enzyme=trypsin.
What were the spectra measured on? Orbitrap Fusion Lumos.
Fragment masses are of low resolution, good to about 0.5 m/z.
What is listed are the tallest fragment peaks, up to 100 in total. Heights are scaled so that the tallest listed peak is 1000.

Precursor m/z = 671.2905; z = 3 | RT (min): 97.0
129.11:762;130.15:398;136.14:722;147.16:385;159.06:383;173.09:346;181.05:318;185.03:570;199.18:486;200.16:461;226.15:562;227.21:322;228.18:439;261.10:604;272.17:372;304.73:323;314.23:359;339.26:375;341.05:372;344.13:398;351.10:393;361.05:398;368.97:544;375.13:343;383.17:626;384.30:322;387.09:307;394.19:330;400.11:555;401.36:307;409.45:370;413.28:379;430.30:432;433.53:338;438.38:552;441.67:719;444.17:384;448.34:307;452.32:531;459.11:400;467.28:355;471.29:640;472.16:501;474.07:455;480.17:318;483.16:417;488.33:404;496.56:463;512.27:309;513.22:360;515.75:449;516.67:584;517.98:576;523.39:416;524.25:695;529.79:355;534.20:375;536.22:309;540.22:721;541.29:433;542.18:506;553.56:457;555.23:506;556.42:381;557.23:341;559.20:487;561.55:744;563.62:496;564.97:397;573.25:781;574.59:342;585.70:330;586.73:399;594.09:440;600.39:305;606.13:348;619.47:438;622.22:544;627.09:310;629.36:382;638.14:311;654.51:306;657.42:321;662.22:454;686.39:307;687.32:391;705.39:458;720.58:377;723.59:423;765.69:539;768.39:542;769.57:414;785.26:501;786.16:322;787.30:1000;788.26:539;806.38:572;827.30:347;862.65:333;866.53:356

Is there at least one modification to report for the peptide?
Yes, list oxidation on M9 and phosphorylation on S13.

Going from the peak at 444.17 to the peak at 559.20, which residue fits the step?
The match is aspartate (D): gap 115.03, residue mass 115.03.

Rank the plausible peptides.
AKDEDIDPM(+15.99)DPMS(+79.97)PLNK, good, 95%

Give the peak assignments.
mz,ion
147.16,y1
261.10,y2
444.17,b4
471.29,y4
559.20,b5
638.14,y5
787.30,b7
788.26,b7 13C
866.53,y7

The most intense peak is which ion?
m/z 787.30 is due to b7, that is, the first 7 residues (AKDEDID), charge 1+.

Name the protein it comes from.
Uncharacterized protein YMR196W (YMR196W, Q04336), residues 1069 to 1085.